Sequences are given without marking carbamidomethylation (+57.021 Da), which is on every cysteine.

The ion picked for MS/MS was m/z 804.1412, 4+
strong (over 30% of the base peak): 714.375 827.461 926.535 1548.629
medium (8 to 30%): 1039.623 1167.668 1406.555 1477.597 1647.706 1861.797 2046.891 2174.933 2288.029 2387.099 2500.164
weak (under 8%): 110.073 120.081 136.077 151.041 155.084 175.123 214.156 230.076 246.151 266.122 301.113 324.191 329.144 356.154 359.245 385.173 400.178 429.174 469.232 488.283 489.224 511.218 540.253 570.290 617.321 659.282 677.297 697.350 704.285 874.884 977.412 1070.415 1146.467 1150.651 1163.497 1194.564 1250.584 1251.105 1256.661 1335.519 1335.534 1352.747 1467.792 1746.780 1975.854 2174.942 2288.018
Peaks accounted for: 359.25 y3+ +LAR; 488.28 y4+ +E; 617.32 y5+ +E; 714.38 y6+ +P; 827.46 y7+ +L; 926.54 y8+ +V; 1039.62 y9+ +L; 1167.67 y10+ +Q; 1352.75 y12+ +NA; 1467.79 y13+ +D; 266.12 b2+ +HQ; 540.25 b4+ +HH; 677.30 b5+ +H; 977.41 b8+ +QGD; 1335.52 b12+; 1406.56 b13+ +A; 1477.60 b14+ +A; 1548.63 b15+ +A; 1647.71 b16+ +V; 1746.78 b17+ +V; 1861.80 b18+ +D; 1975.85 b19+ +N; 659.28 b19+++; 2046.89 b20+ +A; 2174.93 b21+ +Q; 2288.02 b22+ +L; 2387.10 b23+ +V; 2500.16 b24+ +L; 1250.58 b24++; 697.35 y6-NH3+; 1150.65 y10-NH3+; 385.17 b3-H2O+; 1146.47 b10-NH3+; 230.08 int. DN; 301.11 int. QGD; 329.14 int. VDN; 429.17 int. DNAQ; 469.23 int. LPEE; 110.07 imm H
Top hit: HQHHHQGDGEGDAAAVVDNAQLVLPEELAR
Estimated confidence: confident
PTMs: none | Formula: C135H209N45O47 | Calculated monoisotopic mass: 3212.5347 Da | Intensity explained: 88% | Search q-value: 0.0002 | Precursor neutral mass: 3212.536 Da

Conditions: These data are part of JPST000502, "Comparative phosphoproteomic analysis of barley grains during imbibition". Experimental condition: organism: Hordeum vulgare; strain: Golden Promise; material: embryo; extract: phosphopeptide enrichment (HAMMOC, titania). The protease here was trypsin. The peptides were measured on TripleTOF 5600.